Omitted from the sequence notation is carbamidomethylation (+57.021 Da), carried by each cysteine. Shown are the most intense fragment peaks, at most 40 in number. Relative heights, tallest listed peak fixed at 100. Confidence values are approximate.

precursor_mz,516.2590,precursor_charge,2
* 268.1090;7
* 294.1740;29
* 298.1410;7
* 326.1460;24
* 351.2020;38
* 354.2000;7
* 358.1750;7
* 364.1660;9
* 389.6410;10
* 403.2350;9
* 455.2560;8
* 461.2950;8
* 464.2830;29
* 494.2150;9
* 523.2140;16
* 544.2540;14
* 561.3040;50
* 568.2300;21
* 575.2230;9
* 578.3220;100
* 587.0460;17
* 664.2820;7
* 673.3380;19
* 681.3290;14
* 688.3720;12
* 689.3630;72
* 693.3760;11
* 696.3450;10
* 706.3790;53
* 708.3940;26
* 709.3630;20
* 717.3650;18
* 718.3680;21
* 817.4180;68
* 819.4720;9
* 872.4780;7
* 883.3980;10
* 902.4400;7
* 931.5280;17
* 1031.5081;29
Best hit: (pyro)-QDVQNLGFK (high, 99%)
Formula: C46H70N12O15; Precursor mass error: -4.8 ppm; Share of listed intensity explained: 54%; Bond coverage: 6 of 8; Neutral mass: 1030.503 Da
Explained peaks: 294.1740 y2 +FK, 351.2020 y3 +G, 464.2830 y4 +L, 578.3220 y5 +N, 706.3790 y6 +Q, 403.2350 y7++ +V, 568.2300 b5, 681.3290 b6 +L, 561.3040 y5-NH3, 689.3630 y6-NH3, 664.2820 b6-NH3, 298.1410 a3, 1031.5081 parent, 455.2560 internal VQNL

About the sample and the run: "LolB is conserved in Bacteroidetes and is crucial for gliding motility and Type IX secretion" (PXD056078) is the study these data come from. Biological source: Flavobacterium johnsoniae. The proteins underwent trypsin digestion. MS/MS acquired on timsTOF Pro.